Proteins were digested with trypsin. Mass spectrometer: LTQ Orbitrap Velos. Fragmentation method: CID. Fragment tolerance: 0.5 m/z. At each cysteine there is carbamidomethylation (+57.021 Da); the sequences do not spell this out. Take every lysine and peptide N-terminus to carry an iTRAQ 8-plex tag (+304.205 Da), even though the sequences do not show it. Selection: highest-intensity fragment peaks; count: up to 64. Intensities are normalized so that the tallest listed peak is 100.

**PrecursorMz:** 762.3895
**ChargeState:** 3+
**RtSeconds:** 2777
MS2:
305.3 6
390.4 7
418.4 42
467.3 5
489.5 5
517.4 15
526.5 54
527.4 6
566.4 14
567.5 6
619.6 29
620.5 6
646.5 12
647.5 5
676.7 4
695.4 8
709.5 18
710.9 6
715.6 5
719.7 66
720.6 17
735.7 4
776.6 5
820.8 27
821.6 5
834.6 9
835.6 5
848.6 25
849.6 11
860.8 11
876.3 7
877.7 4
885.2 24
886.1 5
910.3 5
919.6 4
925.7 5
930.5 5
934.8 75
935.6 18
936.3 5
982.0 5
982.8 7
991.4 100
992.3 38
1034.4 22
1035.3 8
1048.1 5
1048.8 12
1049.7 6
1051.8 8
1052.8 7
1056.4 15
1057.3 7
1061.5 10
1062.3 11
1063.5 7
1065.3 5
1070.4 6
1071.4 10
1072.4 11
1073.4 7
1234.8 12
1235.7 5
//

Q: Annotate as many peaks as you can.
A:
991.4 → b(15)++
934.8 → y(16)++
719.7 → y(12)++
526.5 → y(8)++
418.4 → b(1)
619.6 → y(10)++
820.8 → y(14)++
848.6 → b(5)
885.2 → y(15)++
1056.4 → b(16)++
517.4 → b(2) or y(8)-H2O++
566.4 → y(4)
1048.8 → b(7)
1234.8 → b(9)
646.5 → b(3)
860.8 → b(13)++
849.6 → b(5) 13C
834.6 → y(6)-NH3
695.4 → y(5)
390.4 → a(1)
1049.7 → b(7) 13C
567.5 → y(4) 13C
1235.7 → b(9) 13C
715.6 → b(4)-H2O
910.3 → b(14)++
647.5 → b(3) 13C
835.6 → y(6)-NH3 13C
489.5 → a(2)
467.3 → y(3)
919.6 → b(6)

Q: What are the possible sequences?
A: LVESDAEADTVREVYER (firm, 99%)

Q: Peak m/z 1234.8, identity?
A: Ion: b(9). m/z: 1234.8. Corresponds to the first 9 residues (LVESDAEAD), charge 1+.

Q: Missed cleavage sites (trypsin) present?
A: The count is 1, after R12.

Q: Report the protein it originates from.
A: Crooked neck-like protein 1 (Crnkl1, P63155, Rattus norvegicus), residues 339 to 355 (not unique: other genes encoding it, 1).